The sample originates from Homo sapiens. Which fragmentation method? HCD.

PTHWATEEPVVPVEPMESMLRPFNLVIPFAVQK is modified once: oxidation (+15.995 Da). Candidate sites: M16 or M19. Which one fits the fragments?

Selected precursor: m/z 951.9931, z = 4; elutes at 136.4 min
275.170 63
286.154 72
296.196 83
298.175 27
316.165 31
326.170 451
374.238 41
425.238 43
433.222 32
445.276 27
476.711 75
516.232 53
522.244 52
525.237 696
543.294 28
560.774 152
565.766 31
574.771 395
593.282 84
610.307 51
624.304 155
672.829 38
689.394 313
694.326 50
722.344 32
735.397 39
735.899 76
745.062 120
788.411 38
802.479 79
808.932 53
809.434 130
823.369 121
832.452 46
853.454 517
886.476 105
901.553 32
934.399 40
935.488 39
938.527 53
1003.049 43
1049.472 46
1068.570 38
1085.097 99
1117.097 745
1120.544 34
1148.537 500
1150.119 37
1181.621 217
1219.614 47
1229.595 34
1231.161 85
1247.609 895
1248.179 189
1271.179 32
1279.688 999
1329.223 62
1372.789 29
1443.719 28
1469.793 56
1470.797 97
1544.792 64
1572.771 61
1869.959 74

The modification resides on M19; written in full, PTHWATEEPVVPVEPMESM[Oxidation]LRPFNLVIPFAVQK. Putting the modification on M19 matches y16^2 at 938.527 and y17^2 at 1003.049; putting it on M16 does not.

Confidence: 98%
Fragment annotation: 1279.69 -> y22^2; 1247.61 -> b11; 1117.10 -> y19^2; 525.24 -> b9^2; 853.45 -> y22^3; 1148.54 -> b10; 326.17 -> int. EPV; 574.77 -> b10^2; 689.39 -> y6; 1181.62 -> y20^2; 624.30 -> b11^2; 823.37 -> b7; 745.06 -> y19^3; 886.48 -> y23^3; 1085.10 -> y19-CH4SO^2; 1231.16 -> y21^2; 593.28 -> b5; 296.20 -> int. PVV; 802.48 -> y7; 476.71 -> b8^2; 275.17 -> y2; 1329.22 -> y23^2; 1572.77 -> b14; 516.23 -> b9-H2O^2; 938.53 -> y16^2; 522.24 -> b4; 694.33 -> b6; 1219.61 -> a11; 1049.47 -> b9; 1003.05 -> y17^2; 425.24 -> int. EPVV; 374.24 -> y3; 934.40 -> b8-H2O; 672.83 -> b12^2; 1068.57 -> y18^2; 1229.60 -> b11-H2O; 1120.54 -> a10; 901.55 -> y8; 1271.18 -> y22-NH3^2; 565.77 -> b10-H2O^2; 316.17 -> int. PFA; 1372.79 -> y12; 1443.72 -> b13; 543.29 -> int. PFAVQ; 445.28 -> y4